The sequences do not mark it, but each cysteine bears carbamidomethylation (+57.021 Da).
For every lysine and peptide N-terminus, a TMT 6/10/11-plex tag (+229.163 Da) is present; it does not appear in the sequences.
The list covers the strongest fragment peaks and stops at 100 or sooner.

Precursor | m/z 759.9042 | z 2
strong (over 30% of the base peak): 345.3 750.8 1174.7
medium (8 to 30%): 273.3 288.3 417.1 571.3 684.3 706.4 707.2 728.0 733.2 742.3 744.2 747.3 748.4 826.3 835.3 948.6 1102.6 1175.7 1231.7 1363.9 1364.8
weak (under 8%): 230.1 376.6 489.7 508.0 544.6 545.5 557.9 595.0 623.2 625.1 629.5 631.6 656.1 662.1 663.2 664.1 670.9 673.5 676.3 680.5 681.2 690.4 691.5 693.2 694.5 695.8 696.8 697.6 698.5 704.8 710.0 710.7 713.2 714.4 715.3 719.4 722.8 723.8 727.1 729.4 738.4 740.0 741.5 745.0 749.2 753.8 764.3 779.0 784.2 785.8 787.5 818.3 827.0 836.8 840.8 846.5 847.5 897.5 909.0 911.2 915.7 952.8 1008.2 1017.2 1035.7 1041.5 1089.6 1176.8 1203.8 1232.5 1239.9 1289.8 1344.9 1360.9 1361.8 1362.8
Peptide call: DPELAAFEELR
Confidence: very strong, 99%
Modified residues: only the fixed ones; Elemental formula: C65[13C]4H108N15[15N]O22; Theoretical neutral mass: 1517.7929 Da; Precursor error: +0.6 ppm; Intensity explained: 40%; Backbone bonds with an ion: 7 of 10
Ions assigned: y_10 (1174.7) | b_1 (345.3) | parent-H2O^2+ (750.8) | b_9 (1231.7) | b_6 (826.3) | b_8 (1102.6) | y_8 (948.6) | b_4 (684.3) | y_7 (835.3) | y_2 (288.3) | b_3 (571.3) | y_3 (417.1) | y_10 isotope (1175.7) | y_5-NH3 (676.3) | b_10 (1344.9)

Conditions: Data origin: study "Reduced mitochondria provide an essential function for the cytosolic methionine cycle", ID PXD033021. The sample was prepared from Paratrimastix pyriformis. Experimental condition: material: cells; tmt channels: differential centrifugation subcellular fractions (LOPIT). Enzyme used for proteolysis: trypsin. Note that the data were acquired on Orbitrap Fusion with CID fragmentation. MS2 resolution: low (0.5 m/z tolerance).